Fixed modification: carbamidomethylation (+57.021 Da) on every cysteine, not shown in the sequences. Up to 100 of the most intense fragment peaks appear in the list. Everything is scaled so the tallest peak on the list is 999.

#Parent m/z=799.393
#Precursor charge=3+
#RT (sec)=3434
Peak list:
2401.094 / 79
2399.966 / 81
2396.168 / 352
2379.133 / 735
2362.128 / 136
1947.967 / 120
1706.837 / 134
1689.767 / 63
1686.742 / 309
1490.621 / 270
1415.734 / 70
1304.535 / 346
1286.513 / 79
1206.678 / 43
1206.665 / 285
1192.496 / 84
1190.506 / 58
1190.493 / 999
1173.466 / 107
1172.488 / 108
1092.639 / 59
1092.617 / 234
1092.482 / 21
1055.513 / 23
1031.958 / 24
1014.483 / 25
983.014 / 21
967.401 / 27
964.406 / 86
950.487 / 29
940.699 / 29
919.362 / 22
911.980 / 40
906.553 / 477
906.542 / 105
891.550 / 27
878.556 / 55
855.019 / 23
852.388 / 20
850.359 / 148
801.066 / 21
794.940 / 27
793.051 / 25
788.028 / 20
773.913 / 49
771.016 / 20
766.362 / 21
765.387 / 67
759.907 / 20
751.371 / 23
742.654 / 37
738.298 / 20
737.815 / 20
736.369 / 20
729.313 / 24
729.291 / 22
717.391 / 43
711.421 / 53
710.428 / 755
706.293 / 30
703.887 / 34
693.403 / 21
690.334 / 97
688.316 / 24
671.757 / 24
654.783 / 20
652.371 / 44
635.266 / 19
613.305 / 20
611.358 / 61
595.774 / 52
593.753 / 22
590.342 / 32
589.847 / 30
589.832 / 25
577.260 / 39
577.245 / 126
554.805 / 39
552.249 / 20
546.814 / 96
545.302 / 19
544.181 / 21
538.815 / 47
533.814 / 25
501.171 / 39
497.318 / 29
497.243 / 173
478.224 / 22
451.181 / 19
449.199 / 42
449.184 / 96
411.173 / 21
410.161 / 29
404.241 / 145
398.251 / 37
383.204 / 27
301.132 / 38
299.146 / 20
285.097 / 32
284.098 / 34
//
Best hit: RGIAVNVPVWNPENCIQCNR
Confidence: 99%
Elemental formula: C101H162N34O30S2; Calculated monoisotopic mass: 2395.1638 Da; Intensity explained: 49%; Backbone bonds with an ion: 14 of 19; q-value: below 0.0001; Order not shown by the fragments: R1-A4, C18-R20
Labelled peaks: 449.199 = y(3); 577.245 = y(4); 690.334 = y(5); 850.359 = y(6); 964.406 = y(7); 1190.506 = y(9); 1304.535 = y(10); 1490.621 = y(11); 1686.742 = y(13); 398.251 = b(4); 497.318 = b(5); 611.358 = b(6); 710.428 = b(7); 404.241 = b(8)^2; 906.553 = b(9); 1092.639 = b(10); 546.814 = b(10)^2; 1206.678 = b(11); 652.371 = b(12)^2; 773.913 = b(14)^2; 1706.837 = b(15); 1947.967 = b(17); 1172.488 = y(9)-H2O; 1173.466 = y(9)-NH3; 1286.513 = y(10)-H2O; 693.403 = b(7)-NH3; 1415.734 = b(13)-NH3; 765.387 = b(14)-NH3^2; 878.556 = a(9); 2396.168 = precursor; 383.204 = int PVW; 501.171 = int PENC

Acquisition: Digest: trypsin.